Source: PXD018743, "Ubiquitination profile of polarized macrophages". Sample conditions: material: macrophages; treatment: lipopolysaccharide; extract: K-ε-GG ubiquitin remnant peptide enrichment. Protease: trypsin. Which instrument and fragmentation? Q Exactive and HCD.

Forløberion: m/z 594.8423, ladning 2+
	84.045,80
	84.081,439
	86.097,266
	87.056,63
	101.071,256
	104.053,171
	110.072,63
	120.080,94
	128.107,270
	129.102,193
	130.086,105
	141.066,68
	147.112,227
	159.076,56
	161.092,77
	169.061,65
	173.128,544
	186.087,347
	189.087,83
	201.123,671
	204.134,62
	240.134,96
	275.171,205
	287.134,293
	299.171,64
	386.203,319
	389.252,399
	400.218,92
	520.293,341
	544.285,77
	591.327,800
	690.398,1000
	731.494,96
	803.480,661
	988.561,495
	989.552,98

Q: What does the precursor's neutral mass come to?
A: The calculation (m/z − 1.00728) × 2 returns 1187.670 Da.

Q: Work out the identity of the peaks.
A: y1 (147.112) | y2 (389.252) | y3 (520.293) | y4 (591.327) | y5 (690.398) | y6 (803.480) | y8 (988.561) | b2 (201.123) | b4 (386.203) | y1-H2O (129.102) | y1-NH3 (130.086) | b3-H2O (240.134) | a2 (173.128) | internal TG-H2O (141.066) | internal TG (159.076) | internal GQ (186.087) | internal TGQ (287.134) | internal GQI (299.171) | internal TGQI (400.218) | imm Q-NH3 (84.045) | imm K-NH3 (84.081) | imm L/I (86.097) | imm Q (101.071) | imm M (104.053)

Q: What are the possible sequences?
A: VTGQIVAMK(gg)K [high]

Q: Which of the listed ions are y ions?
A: y1, y2, y3, y4, y5, y6 and y8.

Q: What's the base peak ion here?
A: You are looking at y5 at m/z 690.398, which corresponds to the last 5 residues (VAMKK), charge 1+.

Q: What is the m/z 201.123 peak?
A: At m/z 201.123 the ion is b2, which denotes the first 2 residues (VT), charge 1+.